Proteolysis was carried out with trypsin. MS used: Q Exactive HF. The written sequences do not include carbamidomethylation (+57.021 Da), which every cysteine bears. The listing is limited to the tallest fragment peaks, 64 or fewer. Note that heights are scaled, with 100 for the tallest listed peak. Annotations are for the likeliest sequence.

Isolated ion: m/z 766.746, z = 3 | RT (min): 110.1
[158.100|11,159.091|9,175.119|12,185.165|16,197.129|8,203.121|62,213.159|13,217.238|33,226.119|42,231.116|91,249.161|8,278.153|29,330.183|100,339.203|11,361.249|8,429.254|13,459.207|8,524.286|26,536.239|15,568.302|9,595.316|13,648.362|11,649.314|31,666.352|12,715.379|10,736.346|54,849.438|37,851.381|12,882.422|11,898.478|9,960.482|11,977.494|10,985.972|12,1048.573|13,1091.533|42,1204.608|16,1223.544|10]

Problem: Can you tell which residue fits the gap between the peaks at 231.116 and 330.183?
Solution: Between the peaks lies a gap of 99.067, matching valine (V), for which the residue mass is 99.068.

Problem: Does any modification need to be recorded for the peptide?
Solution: The answer is no.

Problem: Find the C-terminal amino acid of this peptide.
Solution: Lysine (K)

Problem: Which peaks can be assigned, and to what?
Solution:
  278.153 y2 +MK
  536.239 y4 +EE
  649.314 y5 +L
  736.346 y6 +S
  849.438 y7 +I
  977.494 y8 +Q
  1091.533 y9 +N
  1204.608 y10 +I
  231.116 b2 +MV
  330.183 b3 +V
  429.254 b4 +V
  960.482 y8-NH3
  203.121 a2
  197.129 int(VP)
  226.119 int(PQ)
  339.203 int(PQL)
  459.207 int(SLEE)
  595.316 int(PQLGQA)

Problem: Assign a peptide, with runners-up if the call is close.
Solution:
1) MVVVPQLGQAAINQISLEEMK (0.99)

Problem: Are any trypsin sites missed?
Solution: None.

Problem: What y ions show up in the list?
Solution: y2, y4, y5, y6, y7, y8, y9 and y10.